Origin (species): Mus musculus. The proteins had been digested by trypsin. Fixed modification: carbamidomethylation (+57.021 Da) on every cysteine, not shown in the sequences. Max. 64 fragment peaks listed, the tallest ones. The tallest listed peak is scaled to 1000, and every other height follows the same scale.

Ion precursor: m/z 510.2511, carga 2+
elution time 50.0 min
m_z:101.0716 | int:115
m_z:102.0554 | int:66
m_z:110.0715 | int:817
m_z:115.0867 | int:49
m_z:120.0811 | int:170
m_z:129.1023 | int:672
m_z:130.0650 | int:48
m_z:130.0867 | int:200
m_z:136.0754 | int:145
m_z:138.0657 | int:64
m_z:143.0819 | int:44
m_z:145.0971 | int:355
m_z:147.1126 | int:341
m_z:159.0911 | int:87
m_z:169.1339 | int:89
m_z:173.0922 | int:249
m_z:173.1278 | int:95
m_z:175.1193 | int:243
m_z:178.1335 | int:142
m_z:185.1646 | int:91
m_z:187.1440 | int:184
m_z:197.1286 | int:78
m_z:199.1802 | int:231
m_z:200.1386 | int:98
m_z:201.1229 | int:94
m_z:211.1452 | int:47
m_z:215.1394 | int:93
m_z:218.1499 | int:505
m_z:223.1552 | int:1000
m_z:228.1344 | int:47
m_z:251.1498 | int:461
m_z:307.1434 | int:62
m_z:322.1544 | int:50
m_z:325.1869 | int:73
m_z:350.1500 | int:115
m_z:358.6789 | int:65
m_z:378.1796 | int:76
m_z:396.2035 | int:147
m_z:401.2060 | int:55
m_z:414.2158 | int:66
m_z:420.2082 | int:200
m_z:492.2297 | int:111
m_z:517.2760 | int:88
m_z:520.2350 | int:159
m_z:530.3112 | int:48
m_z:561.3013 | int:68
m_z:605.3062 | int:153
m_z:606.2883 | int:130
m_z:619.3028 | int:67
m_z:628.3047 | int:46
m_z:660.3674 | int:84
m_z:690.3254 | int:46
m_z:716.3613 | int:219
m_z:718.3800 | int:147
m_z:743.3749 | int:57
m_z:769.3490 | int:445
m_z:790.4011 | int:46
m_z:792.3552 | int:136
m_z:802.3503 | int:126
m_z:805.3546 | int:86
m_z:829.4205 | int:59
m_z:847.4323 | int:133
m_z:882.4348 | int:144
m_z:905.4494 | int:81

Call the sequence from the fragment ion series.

The precursor, m/z 510.2511 with charge state 2+, has neutral mass 1018.488 Da.

y ions read from the C-terminal end; the starting point is water plus a proton (19.018):
y1 147.1126: +128.0948 = K
y2 218.1499: +71.0373 = A
y4 420.2082: +202.0583 = a gap that fits A + M, or D + S (order open)
y5 606.2883: +186.0801 = W
y6 769.3490: +163.0607 = Y
y7 882.4348: +113.0858 = L/I
Final y -> MH+: 137.06 = H

Series: b; read from: N-terminus; start: a proton (1.007):
b2 251.1498: +250.1425 = a gap that fits H + L/I (order open)
b3 414.2158: +163.0660 = Y
b? 802.3503: +388.1345 = an unresolved gap
Whole peptide (MH+, less water) minus the last b ion: 199.13 = a gap that fits A + K (order open)

That gives HLYW[202.0583]AK; these steps do not settle the rest. Each L may be isoleucine.

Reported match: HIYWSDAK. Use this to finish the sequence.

- SD: calculated 202.059, observed 202.0583
Peptide mass: 1018.487 Da (calculated).

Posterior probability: 0.99
Fragment ions: [(147.1126, "y1"), (218.1499, "y2"), (420.2082, "y4"), (606.2883, "y5"), (769.3490, "y6"), (882.4348, "y7"), (251.1498, "b2"), (414.2158, "b3"), (802.3503, "b6"), (129.1023, "y1-H2O"), (130.0867, "y1-NH3"), (200.1386, "y2-H2O"), (201.1229, "y2-NH3"), (396.2035, "b3-H2O"), (223.1552, "a2"), (322.1544, "internal YW-CO"), (350.1500, "internal YW"), (110.0715, "immonium H"), (136.0754, "immonium Y"), (159.0911, "immonium W")]